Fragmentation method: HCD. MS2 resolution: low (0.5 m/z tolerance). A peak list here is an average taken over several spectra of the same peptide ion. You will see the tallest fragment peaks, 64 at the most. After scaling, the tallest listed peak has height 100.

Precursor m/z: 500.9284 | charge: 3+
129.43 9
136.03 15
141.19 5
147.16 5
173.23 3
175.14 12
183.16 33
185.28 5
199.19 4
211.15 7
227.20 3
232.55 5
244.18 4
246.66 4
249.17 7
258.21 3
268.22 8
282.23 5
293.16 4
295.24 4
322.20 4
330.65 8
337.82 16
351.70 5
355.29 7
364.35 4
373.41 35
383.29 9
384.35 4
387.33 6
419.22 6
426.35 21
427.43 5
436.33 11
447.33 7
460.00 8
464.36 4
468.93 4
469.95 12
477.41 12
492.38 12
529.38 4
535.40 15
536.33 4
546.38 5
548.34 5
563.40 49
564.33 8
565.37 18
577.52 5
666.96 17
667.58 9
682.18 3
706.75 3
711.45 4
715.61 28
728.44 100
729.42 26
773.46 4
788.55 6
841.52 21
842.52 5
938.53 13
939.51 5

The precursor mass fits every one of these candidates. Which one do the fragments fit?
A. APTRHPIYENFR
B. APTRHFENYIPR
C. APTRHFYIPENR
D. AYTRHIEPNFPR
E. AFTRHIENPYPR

Best fit: A

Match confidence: high, 99%
Fragment ions: 728.44 y(5), 563.40 b(5), 715.61 y(11)++, 729.42 y(5) isotope, 426.35 b(4), 841.52 y(6), 565.37 y(4), 666.96 y(10)++, 136.03 imm Y, 535.40 a(5), 938.53 y(7), 477.41 y(11)+++, 469.95 y(7)++, 175.14 y(1), 436.33 y(3), 460.00 b(8)-H2O++, 564.33 b(5) isotope, 387.33 b(7)++, 141.19 a(2), 282.23 b(5)++, 939.51 y(7) isotope, 842.52 y(6) isotope, 548.34 y(4)-NH3, 546.38 b(5)-NH3, 427.43 b(4) isotope, 468.93 b(8)++, 773.46 b(7)